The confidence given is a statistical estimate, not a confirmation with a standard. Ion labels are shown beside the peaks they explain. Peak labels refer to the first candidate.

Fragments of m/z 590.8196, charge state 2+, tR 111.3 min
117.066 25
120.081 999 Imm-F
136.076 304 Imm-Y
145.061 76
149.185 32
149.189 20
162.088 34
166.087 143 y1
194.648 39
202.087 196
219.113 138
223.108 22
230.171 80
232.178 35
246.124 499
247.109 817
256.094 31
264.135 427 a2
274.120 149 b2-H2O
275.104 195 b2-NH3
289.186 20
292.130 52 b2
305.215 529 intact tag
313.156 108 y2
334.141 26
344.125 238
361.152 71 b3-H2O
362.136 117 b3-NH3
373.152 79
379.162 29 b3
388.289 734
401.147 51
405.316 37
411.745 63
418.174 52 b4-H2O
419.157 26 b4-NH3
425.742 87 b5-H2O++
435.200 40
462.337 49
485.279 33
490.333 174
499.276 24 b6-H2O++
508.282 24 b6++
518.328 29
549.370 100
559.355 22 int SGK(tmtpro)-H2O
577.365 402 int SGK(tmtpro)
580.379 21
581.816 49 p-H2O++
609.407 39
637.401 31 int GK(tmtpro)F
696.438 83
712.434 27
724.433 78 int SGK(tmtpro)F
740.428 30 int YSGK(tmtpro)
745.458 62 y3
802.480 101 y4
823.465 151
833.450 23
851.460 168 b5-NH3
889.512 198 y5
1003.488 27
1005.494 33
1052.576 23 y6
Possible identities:
* QYSGK(tmtpro)FF: 99%
Formula: C51[13C]7H82N10[15N]2O14 | Precursor error: -0.2 ppm | Bonds covered: 6 of 6 | Protein: Heterogeneous nuclear ribonucleoprotein K (Hnrnpk, P61979) | Protein's organism: Mus musculus

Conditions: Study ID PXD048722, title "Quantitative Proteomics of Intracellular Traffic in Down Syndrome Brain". The sample originates from Mus musculus. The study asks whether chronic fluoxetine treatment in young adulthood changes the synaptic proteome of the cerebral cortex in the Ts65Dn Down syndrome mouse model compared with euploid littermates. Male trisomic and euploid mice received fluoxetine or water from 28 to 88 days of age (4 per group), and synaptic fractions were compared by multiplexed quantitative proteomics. Sample conditions: strain: Ts65Dn x B6C3F1 offspring; material: cerebral cortex synaptic fraction; extract: Triton-insoluble synaptic fraction. Proteolysis: trypsin. The instrument used was Orbitrap Fusion.